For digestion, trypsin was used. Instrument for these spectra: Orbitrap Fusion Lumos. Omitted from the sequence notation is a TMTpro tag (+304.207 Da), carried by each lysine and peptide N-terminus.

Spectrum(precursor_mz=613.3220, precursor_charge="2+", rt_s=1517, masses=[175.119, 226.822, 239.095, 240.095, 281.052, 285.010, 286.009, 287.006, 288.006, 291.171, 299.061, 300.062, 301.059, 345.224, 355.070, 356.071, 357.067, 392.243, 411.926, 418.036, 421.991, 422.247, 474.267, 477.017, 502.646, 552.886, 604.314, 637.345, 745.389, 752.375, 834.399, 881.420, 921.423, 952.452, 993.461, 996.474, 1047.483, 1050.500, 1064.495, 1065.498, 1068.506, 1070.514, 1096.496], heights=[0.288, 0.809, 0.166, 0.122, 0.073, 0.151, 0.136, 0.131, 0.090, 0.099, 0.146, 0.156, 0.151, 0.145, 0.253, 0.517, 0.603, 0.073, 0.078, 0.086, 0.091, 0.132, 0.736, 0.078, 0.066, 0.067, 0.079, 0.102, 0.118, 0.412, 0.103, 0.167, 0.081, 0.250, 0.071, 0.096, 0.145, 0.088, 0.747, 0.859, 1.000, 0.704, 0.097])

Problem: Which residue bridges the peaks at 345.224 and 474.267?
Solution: The observed gap, 129.043, agrees with the residue mass of glutamine (Q) with deamidation, 129.043.

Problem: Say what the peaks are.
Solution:
* 175.119 = y1 +R
* 345.224 = y3 +AV
* 474.267 = y4 +Q[Deamidated]
* 834.399 = y8
* 392.243 = b1 +S
* 637.345 = b4 +GST
* 752.375 = b5 +D
* 881.420 = b6 +Q[Deamidated]
* 952.452 = b7 +A
* 604.314 = parent-H2O++

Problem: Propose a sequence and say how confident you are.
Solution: SGSTDQ[Deamidated]AVR
Match probability: 99%